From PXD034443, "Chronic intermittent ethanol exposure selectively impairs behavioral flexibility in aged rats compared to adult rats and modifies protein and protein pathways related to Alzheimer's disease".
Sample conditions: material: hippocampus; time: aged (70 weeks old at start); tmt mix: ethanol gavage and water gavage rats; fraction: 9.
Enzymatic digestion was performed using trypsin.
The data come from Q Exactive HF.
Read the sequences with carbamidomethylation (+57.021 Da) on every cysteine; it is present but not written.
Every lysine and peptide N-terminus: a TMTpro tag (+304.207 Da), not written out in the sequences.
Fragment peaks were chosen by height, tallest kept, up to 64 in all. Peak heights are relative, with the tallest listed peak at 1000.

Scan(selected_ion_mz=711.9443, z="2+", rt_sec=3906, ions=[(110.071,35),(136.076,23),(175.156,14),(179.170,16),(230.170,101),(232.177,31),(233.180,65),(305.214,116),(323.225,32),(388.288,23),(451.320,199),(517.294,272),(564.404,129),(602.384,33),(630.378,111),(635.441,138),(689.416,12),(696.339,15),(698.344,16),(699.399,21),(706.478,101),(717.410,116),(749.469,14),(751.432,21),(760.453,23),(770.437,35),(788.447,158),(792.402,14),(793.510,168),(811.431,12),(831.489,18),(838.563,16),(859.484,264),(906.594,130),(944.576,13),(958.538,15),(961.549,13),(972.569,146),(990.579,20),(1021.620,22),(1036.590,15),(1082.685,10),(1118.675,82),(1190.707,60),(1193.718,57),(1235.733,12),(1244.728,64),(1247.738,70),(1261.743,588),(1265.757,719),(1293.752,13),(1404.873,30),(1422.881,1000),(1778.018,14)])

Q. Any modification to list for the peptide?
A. Modifications to report: none.

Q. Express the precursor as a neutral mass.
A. It is 1421.874 Da, since (m/z − 1.00728) × 2 gives that value.

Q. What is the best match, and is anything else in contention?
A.
#1 PDLSAALK (0.99)

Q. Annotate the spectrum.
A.
parent+: 1422.88
b2+: 517.29
b6+: 859.48
y1+: 451.32
y5+: 793.51
b5+: 788.45
b7+: 972.57
y3+: 635.44
y6+: 906.59
y2+: 564.40
b4+: 717.41
intact tag: 305.21
b3+: 630.38
y4+: 706.48
b5-H2O+: 770.44
a3+: 602.38
a5+: 760.45
y7+: 1021.62
b4-H2O+: 699.40
a6+: 831.49
a7+: 944.58
a4+: 689.42

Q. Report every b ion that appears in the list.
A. b2, b3, b4, b5, b6 and b7.

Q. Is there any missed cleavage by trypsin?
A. None present.

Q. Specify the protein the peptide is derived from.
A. Neurofilament light polypeptide (Nefl, P19527), residues 253 to 260.

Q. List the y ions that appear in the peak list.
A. y1, y2, y3, y4, y5, y6 and y7.